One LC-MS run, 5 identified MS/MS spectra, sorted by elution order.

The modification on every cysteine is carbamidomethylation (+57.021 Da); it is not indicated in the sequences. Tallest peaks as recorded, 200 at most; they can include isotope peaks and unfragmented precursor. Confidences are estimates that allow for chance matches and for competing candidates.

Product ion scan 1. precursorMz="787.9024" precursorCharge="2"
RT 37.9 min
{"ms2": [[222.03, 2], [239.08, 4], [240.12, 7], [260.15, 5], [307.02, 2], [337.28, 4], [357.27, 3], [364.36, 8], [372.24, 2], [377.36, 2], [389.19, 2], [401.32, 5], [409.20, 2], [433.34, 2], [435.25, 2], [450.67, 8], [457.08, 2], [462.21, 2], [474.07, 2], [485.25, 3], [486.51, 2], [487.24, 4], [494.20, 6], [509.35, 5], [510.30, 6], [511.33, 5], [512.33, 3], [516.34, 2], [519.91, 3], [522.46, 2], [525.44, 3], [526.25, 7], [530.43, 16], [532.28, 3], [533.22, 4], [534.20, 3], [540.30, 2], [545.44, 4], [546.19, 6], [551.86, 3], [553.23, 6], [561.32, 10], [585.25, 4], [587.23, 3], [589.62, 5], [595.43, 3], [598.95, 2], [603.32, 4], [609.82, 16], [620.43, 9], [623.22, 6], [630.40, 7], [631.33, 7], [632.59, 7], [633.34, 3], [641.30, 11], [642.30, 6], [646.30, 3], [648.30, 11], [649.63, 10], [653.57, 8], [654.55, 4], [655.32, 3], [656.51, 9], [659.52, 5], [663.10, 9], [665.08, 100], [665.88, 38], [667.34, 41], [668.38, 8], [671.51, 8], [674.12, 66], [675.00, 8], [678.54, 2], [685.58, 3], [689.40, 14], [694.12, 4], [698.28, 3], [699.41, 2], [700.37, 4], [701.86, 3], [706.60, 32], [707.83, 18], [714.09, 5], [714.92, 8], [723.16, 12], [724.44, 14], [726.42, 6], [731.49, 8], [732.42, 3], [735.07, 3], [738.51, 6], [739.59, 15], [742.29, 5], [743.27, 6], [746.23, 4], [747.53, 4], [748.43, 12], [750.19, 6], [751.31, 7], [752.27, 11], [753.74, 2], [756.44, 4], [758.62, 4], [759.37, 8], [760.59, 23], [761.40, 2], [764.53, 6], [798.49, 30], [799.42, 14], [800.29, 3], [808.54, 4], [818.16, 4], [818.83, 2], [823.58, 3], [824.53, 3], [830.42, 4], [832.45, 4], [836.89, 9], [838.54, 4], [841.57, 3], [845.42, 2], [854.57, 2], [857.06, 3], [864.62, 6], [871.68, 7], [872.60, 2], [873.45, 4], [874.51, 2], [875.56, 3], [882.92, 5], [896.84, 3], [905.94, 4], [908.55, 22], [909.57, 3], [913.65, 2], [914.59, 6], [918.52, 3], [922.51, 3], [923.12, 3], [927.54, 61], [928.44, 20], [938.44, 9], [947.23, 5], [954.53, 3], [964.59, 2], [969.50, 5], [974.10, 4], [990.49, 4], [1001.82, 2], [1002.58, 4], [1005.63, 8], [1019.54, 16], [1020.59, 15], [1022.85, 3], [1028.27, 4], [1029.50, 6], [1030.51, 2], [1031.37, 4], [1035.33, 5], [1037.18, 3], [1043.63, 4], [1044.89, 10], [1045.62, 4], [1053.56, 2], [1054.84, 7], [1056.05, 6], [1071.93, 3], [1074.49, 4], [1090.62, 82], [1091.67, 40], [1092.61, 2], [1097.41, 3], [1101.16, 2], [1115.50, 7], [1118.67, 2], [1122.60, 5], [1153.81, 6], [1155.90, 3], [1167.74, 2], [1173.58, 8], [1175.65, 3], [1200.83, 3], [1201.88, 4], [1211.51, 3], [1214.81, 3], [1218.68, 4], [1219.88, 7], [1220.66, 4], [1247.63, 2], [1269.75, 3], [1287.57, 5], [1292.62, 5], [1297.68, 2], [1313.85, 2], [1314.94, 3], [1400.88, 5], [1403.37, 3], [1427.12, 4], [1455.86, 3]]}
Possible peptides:
#1 LDQKYEMHELLR (confidence 0.99)
Monoisotopic mass: 1573.7923 Da
Annotation:
b3 357.27
y3 401.32
b4 485.25
y4 530.43
y9++ 609.82
a5 620.43
b5-H2O 630.40
b5-NH3 631.33
b5 648.30
y10-H2O++ 665.08
y5 667.34
y5 13C 668.38
y10++ 674.12
b6-H2O 759.37
y6 798.49
y6 13C 799.42
b7 908.55
y7 927.54
y7 13C 928.44
b8 1045.62
y8 1090.62
y8 13C 1091.67
y9 1218.68

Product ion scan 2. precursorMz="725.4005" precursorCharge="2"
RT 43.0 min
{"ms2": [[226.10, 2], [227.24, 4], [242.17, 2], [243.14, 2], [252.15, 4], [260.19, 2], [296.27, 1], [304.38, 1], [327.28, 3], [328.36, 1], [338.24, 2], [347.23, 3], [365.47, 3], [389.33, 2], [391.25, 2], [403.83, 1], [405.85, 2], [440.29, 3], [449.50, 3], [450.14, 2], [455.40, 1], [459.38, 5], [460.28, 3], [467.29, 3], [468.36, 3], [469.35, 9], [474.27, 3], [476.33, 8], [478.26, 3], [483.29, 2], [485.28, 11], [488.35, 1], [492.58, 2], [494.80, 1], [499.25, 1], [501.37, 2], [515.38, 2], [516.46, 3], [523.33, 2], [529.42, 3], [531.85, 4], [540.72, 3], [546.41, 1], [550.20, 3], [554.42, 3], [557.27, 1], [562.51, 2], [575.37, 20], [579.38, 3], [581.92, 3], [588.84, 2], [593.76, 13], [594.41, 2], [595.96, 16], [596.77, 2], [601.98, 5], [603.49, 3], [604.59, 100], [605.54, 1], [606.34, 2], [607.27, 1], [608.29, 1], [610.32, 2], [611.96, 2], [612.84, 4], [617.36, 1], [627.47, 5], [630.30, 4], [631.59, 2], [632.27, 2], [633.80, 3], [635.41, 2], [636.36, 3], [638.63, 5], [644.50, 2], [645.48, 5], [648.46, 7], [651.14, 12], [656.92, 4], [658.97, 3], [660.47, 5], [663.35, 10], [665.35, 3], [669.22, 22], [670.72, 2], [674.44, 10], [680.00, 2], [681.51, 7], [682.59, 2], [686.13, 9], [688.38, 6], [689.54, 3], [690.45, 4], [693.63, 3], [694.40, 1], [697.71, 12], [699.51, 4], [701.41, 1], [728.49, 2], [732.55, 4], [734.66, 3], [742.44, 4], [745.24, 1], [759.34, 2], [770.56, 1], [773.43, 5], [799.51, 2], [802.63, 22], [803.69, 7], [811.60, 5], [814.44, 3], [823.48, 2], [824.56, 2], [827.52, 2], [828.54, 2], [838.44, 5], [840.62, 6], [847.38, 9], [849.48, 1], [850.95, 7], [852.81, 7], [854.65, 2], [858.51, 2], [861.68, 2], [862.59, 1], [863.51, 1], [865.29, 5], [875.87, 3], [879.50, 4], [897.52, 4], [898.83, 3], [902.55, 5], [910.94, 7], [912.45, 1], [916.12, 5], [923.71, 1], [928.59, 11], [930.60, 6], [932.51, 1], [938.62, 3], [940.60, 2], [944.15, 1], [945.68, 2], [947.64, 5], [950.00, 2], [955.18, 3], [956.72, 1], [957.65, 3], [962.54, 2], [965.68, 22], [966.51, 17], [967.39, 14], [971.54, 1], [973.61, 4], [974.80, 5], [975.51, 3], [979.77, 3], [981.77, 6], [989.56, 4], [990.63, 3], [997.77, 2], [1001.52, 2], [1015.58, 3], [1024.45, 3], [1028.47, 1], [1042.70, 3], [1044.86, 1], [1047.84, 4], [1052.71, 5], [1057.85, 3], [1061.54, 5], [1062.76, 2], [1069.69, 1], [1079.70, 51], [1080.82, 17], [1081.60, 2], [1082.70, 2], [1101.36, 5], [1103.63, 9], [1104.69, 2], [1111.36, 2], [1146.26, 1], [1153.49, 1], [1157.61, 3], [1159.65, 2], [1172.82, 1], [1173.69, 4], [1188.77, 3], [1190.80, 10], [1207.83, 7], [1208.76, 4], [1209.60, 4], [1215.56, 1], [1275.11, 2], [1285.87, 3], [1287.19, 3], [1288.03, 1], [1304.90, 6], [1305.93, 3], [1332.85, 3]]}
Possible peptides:
#1 LEKNYNLVESLK (confidence 0.99)
Monoisotopic mass: 1448.7875 Da
Annotation:
y2 260.19
y3 347.23
b4-H2O 467.29
b4-NH3 468.36
y4 476.33
b4 485.28
y5 575.37
y10++ 604.59
b5 648.46
y11++ 669.22
y7 802.63
y7 13C 803.69
y8-H2O 947.64
y8 965.68
y8 13C 966.51
y9 1079.70
y9 13C 1080.82
b9 1103.63
b9 13C 1104.69
b10-NH3 1173.69
b10 or y10-NH3 1190.80
y10 1207.83
y10 13C 1208.76

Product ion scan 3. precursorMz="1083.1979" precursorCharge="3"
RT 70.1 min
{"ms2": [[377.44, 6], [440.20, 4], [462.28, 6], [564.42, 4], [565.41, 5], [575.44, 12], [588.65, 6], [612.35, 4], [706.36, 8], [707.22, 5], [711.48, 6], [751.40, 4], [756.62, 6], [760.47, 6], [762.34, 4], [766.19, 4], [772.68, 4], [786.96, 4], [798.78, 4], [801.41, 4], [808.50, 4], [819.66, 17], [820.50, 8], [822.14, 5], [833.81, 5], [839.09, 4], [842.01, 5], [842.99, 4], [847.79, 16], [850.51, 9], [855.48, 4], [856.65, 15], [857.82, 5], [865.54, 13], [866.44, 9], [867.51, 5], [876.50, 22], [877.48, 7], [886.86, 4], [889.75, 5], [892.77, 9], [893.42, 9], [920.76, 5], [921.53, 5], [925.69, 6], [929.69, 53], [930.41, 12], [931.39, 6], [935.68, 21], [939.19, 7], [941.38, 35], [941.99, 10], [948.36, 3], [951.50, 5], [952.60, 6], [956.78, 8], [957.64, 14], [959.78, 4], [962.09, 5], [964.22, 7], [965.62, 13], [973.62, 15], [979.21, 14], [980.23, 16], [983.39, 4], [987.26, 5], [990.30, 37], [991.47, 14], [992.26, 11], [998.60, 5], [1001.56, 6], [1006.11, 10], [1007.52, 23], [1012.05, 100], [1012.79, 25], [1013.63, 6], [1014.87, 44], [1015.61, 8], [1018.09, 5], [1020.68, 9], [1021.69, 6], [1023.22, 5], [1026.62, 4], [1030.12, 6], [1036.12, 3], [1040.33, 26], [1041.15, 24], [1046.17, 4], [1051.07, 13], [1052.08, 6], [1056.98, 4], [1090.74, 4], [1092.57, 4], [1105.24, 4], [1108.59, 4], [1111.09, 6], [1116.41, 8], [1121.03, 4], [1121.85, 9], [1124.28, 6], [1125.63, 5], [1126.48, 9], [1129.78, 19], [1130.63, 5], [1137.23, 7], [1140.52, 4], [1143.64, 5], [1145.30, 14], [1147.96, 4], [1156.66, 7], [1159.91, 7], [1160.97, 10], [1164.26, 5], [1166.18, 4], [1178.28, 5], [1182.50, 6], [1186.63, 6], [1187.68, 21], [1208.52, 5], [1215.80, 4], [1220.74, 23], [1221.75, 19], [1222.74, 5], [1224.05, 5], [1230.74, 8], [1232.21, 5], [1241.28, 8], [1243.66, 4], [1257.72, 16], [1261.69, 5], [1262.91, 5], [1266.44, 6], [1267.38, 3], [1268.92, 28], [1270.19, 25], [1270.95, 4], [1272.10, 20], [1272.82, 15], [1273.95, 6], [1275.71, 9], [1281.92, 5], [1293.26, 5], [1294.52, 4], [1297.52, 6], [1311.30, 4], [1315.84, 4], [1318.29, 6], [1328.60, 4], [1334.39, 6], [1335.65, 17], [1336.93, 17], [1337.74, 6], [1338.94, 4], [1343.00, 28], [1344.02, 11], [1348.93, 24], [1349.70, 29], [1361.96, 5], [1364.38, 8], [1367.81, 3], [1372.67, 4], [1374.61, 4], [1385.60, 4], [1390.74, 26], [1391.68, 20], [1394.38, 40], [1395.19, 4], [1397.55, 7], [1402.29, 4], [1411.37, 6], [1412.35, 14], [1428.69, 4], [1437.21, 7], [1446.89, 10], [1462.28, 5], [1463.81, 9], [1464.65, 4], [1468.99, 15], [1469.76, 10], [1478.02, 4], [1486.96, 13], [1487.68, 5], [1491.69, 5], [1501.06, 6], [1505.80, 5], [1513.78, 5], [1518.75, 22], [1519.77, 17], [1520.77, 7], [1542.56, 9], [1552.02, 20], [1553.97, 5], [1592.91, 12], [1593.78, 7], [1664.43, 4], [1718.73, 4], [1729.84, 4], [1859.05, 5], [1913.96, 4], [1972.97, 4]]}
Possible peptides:
#1 VLVDHFGYTKDDKHEQDMVNGIMLSVEK (confidence 0.99)
Monoisotopic mass: 3246.5689 Da
Annotation:
y4 462.28
b5 564.42
y5 575.44
y6 706.36
y6 13C 707.22
b6 711.48
y7 or b14-H2O++ 819.66
y15++ 865.54
y8 876.50
y8 13C 877.48
b15++ 893.42
y16++ 929.69
y24+++ 941.38
y9 990.30
y9 13C 991.47
y26+++ 1012.79
b17++ 1014.87
b19++ 1129.78
y11 1220.74
y11 13C 1221.75
b11-H2O 1257.72
b22++ 1272.10
b11 1275.71
y12 1335.65
y23++ 1343.00
b12 1390.74
b12 13C 1391.68
y13 1463.81
y13 13C 1464.65
y25++ 1468.99
b26++ 1486.96
b13 1518.75
b13 13C 1519.77
y14 1592.91
y14 13C 1593.78
y15 1729.84
y17 1972.97

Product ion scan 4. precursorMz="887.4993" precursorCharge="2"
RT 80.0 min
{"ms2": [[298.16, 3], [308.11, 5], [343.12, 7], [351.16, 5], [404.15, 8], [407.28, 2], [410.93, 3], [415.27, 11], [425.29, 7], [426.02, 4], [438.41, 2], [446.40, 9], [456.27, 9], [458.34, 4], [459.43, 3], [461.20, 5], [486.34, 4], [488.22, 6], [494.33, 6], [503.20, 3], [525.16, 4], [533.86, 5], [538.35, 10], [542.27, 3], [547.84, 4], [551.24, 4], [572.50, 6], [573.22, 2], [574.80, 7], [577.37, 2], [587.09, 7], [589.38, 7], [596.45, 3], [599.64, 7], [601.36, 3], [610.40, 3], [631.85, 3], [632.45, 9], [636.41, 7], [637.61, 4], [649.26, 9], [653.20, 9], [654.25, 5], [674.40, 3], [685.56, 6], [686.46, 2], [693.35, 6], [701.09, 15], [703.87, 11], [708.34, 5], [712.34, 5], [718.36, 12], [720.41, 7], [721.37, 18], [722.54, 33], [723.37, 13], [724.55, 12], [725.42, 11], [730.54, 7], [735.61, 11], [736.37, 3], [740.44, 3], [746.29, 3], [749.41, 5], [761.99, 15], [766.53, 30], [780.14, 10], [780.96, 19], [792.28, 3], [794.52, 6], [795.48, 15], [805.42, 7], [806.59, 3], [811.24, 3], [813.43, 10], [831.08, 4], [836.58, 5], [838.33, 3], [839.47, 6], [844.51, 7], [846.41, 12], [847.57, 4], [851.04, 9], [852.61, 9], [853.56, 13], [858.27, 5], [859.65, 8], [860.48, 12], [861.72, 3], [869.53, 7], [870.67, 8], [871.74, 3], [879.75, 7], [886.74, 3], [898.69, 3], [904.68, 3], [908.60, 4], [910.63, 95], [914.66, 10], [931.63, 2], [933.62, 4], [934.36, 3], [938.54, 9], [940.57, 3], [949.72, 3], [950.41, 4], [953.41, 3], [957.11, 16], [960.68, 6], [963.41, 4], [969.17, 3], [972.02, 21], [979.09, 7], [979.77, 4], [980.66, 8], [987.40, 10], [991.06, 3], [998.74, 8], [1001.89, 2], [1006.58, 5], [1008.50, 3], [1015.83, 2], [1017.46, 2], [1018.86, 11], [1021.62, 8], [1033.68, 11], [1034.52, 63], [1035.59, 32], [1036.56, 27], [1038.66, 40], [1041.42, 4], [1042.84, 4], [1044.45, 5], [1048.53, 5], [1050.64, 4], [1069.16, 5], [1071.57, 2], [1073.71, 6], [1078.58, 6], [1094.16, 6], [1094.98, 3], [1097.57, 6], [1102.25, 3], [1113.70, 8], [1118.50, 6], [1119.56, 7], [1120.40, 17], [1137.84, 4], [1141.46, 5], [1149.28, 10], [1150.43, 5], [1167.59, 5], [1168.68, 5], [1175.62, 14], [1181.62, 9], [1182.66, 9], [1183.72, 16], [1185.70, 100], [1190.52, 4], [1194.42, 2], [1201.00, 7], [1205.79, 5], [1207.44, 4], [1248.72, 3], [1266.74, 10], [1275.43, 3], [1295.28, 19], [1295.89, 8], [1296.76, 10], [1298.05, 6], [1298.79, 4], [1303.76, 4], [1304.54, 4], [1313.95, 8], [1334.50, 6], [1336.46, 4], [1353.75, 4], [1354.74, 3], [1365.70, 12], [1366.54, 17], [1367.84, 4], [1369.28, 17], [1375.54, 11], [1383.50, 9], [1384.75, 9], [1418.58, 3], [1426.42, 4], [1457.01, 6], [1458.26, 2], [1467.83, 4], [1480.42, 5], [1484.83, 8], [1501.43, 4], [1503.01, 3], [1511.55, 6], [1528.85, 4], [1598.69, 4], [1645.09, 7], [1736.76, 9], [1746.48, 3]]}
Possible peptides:
#1 LEMSKFQPTLLTLPR (confidence 0.99)
Monoisotopic mass: 1772.9859 Da
Annotation:
b4 461.20
y4 486.34
b5 589.38
y12++ 701.09
a6 708.34
y6 712.34
b6-H2O 718.36
y13++ 766.53
y7-H2O 795.48
y7 813.43
b7-H2O 846.41
b7-H2O 13C 847.57
y8 910.63
a9 1034.52
y9 1038.66
b10 1175.62
y10 1185.70
y11-NH3 1296.76
b13-H2O 1484.83

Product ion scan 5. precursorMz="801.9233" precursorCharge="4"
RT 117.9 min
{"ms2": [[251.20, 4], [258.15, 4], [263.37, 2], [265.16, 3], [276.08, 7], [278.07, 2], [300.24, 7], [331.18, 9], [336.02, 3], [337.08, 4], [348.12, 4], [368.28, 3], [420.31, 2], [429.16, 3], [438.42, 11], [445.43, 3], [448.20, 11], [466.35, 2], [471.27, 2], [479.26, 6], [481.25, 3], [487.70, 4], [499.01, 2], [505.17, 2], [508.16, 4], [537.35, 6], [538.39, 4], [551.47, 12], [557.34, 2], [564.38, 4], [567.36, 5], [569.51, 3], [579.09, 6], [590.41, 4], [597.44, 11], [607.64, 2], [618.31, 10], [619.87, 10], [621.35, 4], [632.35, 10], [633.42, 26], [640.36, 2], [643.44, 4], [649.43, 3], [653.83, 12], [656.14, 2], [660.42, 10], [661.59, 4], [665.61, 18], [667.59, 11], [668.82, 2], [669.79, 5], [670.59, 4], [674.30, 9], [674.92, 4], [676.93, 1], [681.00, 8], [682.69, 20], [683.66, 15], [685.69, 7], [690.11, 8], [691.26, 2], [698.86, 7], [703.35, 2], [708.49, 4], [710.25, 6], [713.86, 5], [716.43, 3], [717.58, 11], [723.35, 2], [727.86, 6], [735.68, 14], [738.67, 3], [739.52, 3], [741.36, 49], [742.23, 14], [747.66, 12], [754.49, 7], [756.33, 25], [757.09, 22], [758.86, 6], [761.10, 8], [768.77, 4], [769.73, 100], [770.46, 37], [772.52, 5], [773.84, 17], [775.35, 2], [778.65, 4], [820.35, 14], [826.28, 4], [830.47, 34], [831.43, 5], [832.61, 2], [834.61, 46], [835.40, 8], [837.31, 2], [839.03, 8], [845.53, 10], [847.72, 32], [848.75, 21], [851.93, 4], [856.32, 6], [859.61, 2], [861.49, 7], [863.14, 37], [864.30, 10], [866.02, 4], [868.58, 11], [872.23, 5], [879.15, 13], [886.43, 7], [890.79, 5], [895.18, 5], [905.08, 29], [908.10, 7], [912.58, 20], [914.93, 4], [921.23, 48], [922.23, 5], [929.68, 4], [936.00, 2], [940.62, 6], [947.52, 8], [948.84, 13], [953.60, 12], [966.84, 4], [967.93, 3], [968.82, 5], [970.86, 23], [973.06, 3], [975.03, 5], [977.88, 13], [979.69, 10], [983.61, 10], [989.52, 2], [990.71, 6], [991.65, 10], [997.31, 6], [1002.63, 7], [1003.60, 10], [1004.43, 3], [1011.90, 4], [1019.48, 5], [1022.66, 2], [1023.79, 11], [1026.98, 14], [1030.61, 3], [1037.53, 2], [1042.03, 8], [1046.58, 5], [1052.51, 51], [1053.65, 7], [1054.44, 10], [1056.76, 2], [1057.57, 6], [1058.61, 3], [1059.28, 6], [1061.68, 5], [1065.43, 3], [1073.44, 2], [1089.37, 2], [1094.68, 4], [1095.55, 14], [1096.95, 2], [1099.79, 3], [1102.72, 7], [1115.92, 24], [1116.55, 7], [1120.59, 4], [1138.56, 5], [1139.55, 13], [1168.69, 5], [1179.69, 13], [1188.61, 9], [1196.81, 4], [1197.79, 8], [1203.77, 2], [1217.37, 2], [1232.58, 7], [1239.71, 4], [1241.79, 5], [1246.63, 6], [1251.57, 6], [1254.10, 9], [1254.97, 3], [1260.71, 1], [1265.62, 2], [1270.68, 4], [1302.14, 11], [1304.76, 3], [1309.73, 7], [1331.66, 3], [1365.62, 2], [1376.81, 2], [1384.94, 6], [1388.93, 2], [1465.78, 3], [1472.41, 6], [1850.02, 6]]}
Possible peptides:
#1 NPREDYLDVYVFGVGPLVNQVNINALASK (confidence 0.90)
Monoisotopic mass: 3203.6615 Da
Annotation:
b3 368.28
b10++ 633.42
b11++ 682.69
y7 716.43
y14++ 741.36
b12++ 756.33
y15++ 769.73
b6 775.35
y8 830.47
y8 13C 831.43
b14++ 834.61
y17++ 847.72
b15++ 863.14
y18++ 921.23
y9 929.68
y19++ 970.86
b8 1003.60
b8 13C 1004.43
y20++ 1052.51
y10 1057.57
y10 13C 1058.61
b21++ 1188.61
b10 1265.62
y12 1270.68
b23++ 1302.14

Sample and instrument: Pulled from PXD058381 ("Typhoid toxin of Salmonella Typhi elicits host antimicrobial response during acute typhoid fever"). Organism(s): Homo sapiens. The sample: material: blood plasma, immunodepleted of 14 abundant proteins. The protease here was trypsin. Acquisition: CID on LTQ Orbitrap Elite. Fragments were measured at unit resolution, so match them within 0.5 m/z.